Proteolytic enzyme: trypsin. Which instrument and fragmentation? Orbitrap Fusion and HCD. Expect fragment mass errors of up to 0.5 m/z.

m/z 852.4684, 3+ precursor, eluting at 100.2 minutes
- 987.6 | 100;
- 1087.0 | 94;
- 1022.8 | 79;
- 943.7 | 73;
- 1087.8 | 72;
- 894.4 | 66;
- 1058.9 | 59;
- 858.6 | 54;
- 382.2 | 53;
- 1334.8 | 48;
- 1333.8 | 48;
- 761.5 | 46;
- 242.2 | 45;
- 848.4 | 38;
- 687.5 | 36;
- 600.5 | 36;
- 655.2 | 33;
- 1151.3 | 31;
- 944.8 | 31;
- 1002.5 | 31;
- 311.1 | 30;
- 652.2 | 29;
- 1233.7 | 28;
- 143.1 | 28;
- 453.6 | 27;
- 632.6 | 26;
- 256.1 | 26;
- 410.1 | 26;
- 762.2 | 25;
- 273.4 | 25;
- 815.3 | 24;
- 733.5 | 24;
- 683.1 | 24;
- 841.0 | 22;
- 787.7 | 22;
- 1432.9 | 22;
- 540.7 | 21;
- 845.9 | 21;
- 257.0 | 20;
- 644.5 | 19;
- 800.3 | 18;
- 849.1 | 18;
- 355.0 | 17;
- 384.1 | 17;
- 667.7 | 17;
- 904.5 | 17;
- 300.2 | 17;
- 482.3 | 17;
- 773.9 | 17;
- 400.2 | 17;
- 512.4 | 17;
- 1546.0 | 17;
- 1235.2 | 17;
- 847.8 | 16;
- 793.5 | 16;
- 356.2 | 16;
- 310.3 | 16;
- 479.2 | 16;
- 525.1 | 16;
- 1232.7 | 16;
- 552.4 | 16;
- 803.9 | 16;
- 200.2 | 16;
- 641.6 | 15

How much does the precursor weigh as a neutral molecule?
Take the m/z, subtract 1.00728, multiply what remains by 3, and you get 2554.383 Da.

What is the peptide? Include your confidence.
- AAIQGAASVAGLLVTTEAM(ox)IAEAPRK (very high)

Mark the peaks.
400.2 y3, 600.5 y5, 1002.5 y9, 1232.7 y11, 1333.8 y12, 667.7 y12^2+, 1432.9 y13, 1546.0 y14, 773.9 y14^2+, 858.6 y16^2+, 894.4 y17^2+, 943.7 y18^2+, 1022.8 y20^2+, 1087.0 y22^2+, 143.1 b2, 256.1 b3, 384.1 b4, 512.4 b6, 382.2 y3-H2O, 1233.7 y25-H2O^2+, 1334.8 y12 13C

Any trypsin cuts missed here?
Count: 1. Location: after R25.

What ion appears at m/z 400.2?
Ion y3 is the peak at m/z 400.2: the last 3 residues (PRK), charge 1+.